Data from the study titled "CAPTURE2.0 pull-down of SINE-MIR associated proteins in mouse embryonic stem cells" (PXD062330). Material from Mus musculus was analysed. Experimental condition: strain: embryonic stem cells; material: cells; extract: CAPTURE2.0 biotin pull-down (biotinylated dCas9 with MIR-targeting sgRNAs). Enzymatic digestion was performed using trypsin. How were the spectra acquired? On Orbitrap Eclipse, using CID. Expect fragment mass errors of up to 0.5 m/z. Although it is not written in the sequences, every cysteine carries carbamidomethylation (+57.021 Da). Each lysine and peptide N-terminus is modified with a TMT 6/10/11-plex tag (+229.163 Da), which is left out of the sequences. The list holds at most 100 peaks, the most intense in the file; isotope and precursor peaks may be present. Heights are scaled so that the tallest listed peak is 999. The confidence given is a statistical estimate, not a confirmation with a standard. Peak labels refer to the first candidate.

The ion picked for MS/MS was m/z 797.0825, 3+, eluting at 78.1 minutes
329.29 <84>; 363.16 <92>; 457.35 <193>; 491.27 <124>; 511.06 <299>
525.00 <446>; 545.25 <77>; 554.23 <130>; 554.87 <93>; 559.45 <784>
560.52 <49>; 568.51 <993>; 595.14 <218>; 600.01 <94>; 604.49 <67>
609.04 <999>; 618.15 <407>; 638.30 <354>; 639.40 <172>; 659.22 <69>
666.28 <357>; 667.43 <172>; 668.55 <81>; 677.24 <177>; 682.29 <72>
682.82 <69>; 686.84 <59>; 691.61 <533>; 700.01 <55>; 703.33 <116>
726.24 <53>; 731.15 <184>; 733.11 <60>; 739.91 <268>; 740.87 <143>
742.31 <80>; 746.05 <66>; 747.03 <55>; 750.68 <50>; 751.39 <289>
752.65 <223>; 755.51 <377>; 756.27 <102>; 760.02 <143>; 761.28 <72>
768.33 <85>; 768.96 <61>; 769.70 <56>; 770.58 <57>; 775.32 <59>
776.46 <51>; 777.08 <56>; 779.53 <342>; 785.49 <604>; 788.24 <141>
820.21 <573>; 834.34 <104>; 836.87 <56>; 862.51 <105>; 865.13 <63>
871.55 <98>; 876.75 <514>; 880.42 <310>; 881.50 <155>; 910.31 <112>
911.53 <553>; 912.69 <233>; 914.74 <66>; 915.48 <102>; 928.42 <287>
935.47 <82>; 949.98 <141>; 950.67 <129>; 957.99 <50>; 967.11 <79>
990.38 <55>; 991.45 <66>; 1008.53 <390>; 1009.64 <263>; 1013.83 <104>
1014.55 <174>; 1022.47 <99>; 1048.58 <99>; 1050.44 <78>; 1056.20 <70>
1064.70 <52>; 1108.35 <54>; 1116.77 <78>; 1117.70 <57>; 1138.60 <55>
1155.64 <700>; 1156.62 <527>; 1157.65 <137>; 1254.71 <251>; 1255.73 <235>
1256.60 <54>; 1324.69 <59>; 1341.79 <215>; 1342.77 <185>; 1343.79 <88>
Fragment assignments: 329.29 [b1], 363.16 [y3], 457.35 [b2], 491.27 [y4], 525.00 [b7^2+], 554.23 [b3], 568.51 [b8^2+], 609.04 [b9-H2O^2+], 618.15 [b9^2+], 638.30 [y5], 639.40 [y5 iso1], 691.61 [b10^2+], 739.91 [y12^2+], 751.39 [y6], 755.51 [b11^2+], 820.21 [b12^2+], 876.75 [b13^2+], 880.42 [y7], 881.50 [y7 iso1], 911.53 [b6], 912.69 [b6 iso1], 949.98 [b14^2+], 957.99 [y16-H2O^2+], 967.11 [y16^2+], 1008.53 [y8], 1009.64 [y8 iso1], 1048.58 [b7], 1064.70 [b16^2+], 1138.60 [y9-NH3], 1155.64 [y9], 1156.62 [y9 iso1], 1254.71 [y10], 1255.73 [y10 iso1], 1324.69 [y11-NH3], 1341.79 [y11], 1342.77 [y11 iso1]
First choice: VQPLEDHSVFQELFQTSR
ID confidence: confident, 99%
Alternatives: none
Mods: only the fixed ones
Calculated monoisotopic mass: 2388.2277 Da
Error: -0.8 ppm
Explained intensity: 58%
Bond coverage: 14 of 17
Protein: Proliferation marker protein Ki-67 (Mki67, E9PVX6)
Protein positions: 1669-1686
Order not shown by the fragments: L4-D6, S17-R18